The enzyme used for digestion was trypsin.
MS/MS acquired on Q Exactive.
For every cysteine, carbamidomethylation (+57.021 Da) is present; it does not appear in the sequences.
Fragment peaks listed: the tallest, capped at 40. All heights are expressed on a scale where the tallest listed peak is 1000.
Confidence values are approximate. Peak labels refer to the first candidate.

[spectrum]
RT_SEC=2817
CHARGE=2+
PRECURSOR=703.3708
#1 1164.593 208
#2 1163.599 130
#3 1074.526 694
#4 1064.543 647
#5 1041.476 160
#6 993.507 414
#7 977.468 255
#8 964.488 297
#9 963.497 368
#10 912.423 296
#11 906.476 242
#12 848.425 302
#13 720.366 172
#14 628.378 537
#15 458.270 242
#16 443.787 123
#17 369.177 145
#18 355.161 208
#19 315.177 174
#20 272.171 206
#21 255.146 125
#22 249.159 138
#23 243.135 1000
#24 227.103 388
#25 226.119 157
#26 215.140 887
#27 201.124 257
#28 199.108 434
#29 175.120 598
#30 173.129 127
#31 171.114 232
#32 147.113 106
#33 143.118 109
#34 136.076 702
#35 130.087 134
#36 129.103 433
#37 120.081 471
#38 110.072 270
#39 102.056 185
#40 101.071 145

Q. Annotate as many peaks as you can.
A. 175.120 = y1, 272.171 = y2, 628.378 = y6, 906.476 = y8, 963.497 = y9, 1064.543 = y10, 1163.599 = y11, 243.135 = b2, 255.146 = y2-NH3, 215.140 = a2, 173.129 = int VT-CO, 201.124 = int VT, 102.056 = immonium E, 136.076 = immonium Y

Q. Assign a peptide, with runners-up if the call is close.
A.
  IEVTGYDAATLPR: almost certain, 99%

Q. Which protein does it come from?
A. NOL1/NOP2/Sun domain family member 4 (HMPREF9195_00158, A0AA87NWD9, Treponema medium), residues 123 to 135.

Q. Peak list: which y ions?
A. y1, y2, y6, y8, y9, y10 and y11.